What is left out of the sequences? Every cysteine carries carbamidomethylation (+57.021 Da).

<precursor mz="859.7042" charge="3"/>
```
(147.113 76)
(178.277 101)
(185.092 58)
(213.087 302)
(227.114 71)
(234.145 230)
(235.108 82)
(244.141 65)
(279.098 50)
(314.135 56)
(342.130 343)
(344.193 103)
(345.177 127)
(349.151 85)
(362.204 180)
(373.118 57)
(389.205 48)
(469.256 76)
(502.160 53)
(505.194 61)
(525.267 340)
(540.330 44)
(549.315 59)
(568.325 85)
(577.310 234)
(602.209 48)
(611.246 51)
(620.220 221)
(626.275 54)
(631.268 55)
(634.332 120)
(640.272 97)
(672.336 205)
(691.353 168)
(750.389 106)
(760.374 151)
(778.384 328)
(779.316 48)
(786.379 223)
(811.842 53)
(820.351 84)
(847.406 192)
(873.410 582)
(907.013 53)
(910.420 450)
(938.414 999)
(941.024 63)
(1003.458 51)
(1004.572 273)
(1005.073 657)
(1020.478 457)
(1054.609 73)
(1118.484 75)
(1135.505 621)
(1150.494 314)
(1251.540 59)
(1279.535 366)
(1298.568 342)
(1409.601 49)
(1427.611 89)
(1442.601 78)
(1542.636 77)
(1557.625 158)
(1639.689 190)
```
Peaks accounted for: 147.113 (y1); 185.092 (PD-CO internal); 213.087 (PD internal); 227.114 (b2-NH3); 234.145 (y2); 235.108 (FS internal); 244.141 (b2); 279.098 (YD internal); 342.130 (PDE internal); 344.193 (y3-H2O); 345.177 (y3-NH3); 349.151 (FSN internal); 362.204 (y3); 373.118 (CPD internal); 502.160 (CPDE internal); 505.194 (PDEY internal); 525.267 (y4); 549.315 (a5); 577.310 (b5); 620.220 (PDEYD internal); 631.268 (b12-H2O(2+)); 634.332 (b6); 640.272 (b12(2+)); 672.336 (y5); 691.353 (b7); 750.389 (a8); 760.374 (b8-H2O); 778.384 (b8); 779.316 (b14(2+)); 786.379 (y6); 811.842 (y13-NH3(2+)); 820.351 (y13(2+)); 873.410 (y7); 910.420 (a9); 938.414 (b9); 1003.458 (y8-NH3); 1020.478 (y8); 1118.484 (y9-NH3); 1135.505 (y9); 1150.494 (b11); 1251.540 (a12); 1279.535 (b12); 1298.568 (y10); 1409.601 (y11-H2O); 1427.611 (y11); 1442.601 (b13); 1542.636 (y12); 1557.625 (b14); 1639.689 (y13)
Rank 1: SRYGLGGSCPDEYDFSNFYQSK
Estimated confidence: confident, 99%
Could also be: none
Mass error: -0.3 ppm
Measured neutral mass: 2576.091 Da

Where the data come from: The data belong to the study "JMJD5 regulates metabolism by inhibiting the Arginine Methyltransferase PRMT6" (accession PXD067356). Species in the dataset: Homo sapiens and Mus musculus. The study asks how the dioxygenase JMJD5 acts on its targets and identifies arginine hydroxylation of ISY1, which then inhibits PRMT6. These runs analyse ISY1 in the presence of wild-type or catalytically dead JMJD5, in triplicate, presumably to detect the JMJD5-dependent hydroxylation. Sample details: genotype: JMJD5 catalytically dead mutant. Proteins were cut into peptides with trypsin. Fragmentation by HCD; spectra measured on Orbitrap Fusion Lumos.